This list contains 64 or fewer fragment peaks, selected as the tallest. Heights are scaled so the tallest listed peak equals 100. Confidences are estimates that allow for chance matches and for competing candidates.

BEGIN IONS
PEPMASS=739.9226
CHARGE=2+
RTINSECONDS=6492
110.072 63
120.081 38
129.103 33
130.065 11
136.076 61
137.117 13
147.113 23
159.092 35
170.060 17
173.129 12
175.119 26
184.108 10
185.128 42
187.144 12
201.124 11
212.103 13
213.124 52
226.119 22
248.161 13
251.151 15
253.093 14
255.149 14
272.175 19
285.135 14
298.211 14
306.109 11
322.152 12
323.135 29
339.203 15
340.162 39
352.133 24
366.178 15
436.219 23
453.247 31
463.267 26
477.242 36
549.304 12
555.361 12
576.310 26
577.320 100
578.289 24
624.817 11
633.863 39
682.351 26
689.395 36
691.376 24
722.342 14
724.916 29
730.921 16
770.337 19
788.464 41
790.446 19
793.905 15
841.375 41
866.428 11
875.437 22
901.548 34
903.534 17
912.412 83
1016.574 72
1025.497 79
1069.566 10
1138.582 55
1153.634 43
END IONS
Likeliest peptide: (+26)-SVIHDIVLVGGSTR
Reliability: toss-up
Competing matches: none close
Neutral mass: 1477.831 Da
Peaks accounted for: 175.119 [y1+]; 477.242 [y5+]; 576.310 [y6+]; 689.395 [y7+]; 788.464 [y8+]; 901.548 [y9+]; 1016.574 [y10+]; 1153.634 [y11+]; 577.320 [y11++]; 633.863 [y12++]; 213.124 [b2+]; 463.267 [b4+]; 578.289 [b5+]; 691.376 [b6+]; 790.446 [b7+]; 903.534 [b8+]; 185.128 [a2+]; 298.211 [a3+]; 730.921 [precursor-H2O++]; 251.151 [int. IH]; 253.093 [int. HD]; 366.178 [int. IHD]; 110.072 [imm H]

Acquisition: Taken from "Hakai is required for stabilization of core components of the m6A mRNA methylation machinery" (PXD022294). Biological source: Drosophila melanogaster. The peptides come from proteins digested with trypsin. Recorded with HCD fragmentation (instrument: Q Exactive Plus).